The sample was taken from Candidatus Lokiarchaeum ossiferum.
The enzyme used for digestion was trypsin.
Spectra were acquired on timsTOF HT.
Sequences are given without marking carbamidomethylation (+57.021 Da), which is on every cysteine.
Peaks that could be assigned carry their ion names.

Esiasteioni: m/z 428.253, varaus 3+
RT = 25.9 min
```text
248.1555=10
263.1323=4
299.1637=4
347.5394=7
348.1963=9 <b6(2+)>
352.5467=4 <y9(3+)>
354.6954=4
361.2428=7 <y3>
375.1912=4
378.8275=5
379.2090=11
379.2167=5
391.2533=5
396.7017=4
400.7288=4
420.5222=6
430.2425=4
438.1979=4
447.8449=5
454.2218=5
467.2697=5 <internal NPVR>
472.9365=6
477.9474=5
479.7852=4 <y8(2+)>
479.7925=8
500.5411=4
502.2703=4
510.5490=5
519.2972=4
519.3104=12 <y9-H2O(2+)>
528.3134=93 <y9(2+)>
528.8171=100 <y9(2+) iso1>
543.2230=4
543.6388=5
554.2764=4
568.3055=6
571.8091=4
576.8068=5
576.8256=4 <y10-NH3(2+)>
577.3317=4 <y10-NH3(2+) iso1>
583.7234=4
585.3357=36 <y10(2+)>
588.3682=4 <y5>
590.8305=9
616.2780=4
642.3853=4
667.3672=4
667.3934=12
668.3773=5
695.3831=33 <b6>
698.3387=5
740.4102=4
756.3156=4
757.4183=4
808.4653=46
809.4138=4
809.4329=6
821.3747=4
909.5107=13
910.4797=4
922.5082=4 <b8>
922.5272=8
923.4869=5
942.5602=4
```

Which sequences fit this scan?
- INPVRDQVITK	0.98